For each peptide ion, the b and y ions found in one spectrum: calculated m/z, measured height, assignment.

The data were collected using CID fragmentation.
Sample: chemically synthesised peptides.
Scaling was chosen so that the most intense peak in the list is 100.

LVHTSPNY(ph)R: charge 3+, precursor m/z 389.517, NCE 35
(315.126 m/z, 100) = y4++
(375.201 m/z, 23) = b7++
(538.298 m/z, 21) = b5
(418.149 m/z, 20) = y2
(532.192 m/z, 14) = y3
(477.695 m/z, 11) = y7++
(318.179 m/z, 9) = b6++
(358.642 m/z, 9) = y5++
(629.244 m/z, 9) = y4
(527.229 m/z, 8) = y8++
(269.653 m/z, 7) = b5++
(350.219 m/z, 7) = b3
(409.166 m/z, 5) = y6++
(496.716 m/z, 4) = b8++
(451.266 m/z, 3) = b4
(175.119 m/z, 2) = y1
(213.160 m/z, 2) = b2

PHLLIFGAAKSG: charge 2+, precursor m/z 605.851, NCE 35
(920.535 m/z, 100) = b9
(235.119 m/z, 99) = b2
(976.583 m/z, 94) = y10
(568.335 m/z, 75) = b11++
(574.371 m/z, 71) = b5
(863.499 m/z, 67) = y9
(524.819 m/z, 60) = b10++
(637.330 m/z, 57) = y7
(557.324 m/z, 47) = y11++
(750.414 m/z, 45) = y8
(849.498 m/z, 42) = b8
(721.440 m/z, 40) = b6
(490.262 m/z, 39) = y6
(461.287 m/z, 34) = b4
(348.203 m/z, 22) = b3
(778.461 m/z, 12) = b7
(291.166 m/z, 11) = y3
(1048.630 m/z, 11) = b10
(433.241 m/z, 10) = y5
(362.203 m/z, 9) = y4
(460.771 m/z, 5) = b9++
(375.711 m/z, 4) = y8++
(425.253 m/z, 4) = b8++
(389.734 m/z, 3) = b7++
(432.253 m/z, 3) = y9++
(488.795 m/z, 3) = y10++
(319.169 m/z, 2) = y7++
(1113.641 m/z, 2) = y11
(361.223 m/z, 1) = b6++

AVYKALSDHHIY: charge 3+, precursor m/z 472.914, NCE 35
(623.814 m/z, 100) = y10++
(561.788 m/z, 48) = b10++
(618.330 m/z, 30) = b11++
(533.308 m/z, 21) = b5
(182.081 m/z, 13) = y1
(673.349 m/z, 10) = y11++
(285.145 m/z, 9) = y4++
(171.113 m/z, 8) = b2
(295.165 m/z, 7) = y2
(569.283 m/z, 7) = y4
(542.283 m/z, 6) = y9++
(386.175 m/z, 5) = y6++
(771.342 m/z, 4) = y6
(462.271 m/z, 3) = b4
(646.392 m/z, 3) = b6
(848.451 m/z, 3) = b8
(955.463 m/z, 3) = y8
(342.659 m/z, 2) = y5++
(432.224 m/z, 2) = y3
(478.235 m/z, 2) = y8++
(684.310 m/z, 2) = y5
(442.717 m/z, 1) = y7++
(985.510 m/z, 1) = b9

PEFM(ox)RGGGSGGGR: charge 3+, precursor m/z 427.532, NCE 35
(339.157 m/z, 100) = b5++
(468.206 m/z, 62) = b9++
(396.179 m/z, 61) = b7++
(346.183 m/z, 51) = y4
(367.668 m/z, 35) = b6++
(604.280 m/z, 33) = y8
(490.237 m/z, 30) = y6
(374.171 m/z, 21) = b3
(677.308 m/z, 16) = b5
(302.644 m/z, 15) = y8++
(496.716 m/z, 13) = b10++
(547.258 m/z, 13) = y7
(289.162 m/z, 10) = y3
(433.215 m/z, 10) = y5
(217.111 m/z, 7) = y5++
(734.329 m/z, 7) = b6
(791.350 m/z, 7) = b7
(245.622 m/z, 6) = y6++
(848.372 m/z, 5) = b8
(454.212 m/z, 4) = y10++
(525.227 m/z, 4) = b11++
(227.103 m/z, 3) = b2
(380.694 m/z, 3) = y9++
(527.746 m/z, 3) = y11++
(553.738 m/z, 3) = b12++
(145.085 m/z, 2) = y3++
(274.133 m/z, 2) = y7++
(173.595 m/z, 1) = y4++
(175.119 m/z, 1) = y1
(232.140 m/z, 1) = y2
(521.206 m/z, 1) = b4
(592.267 m/z, 1) = y12++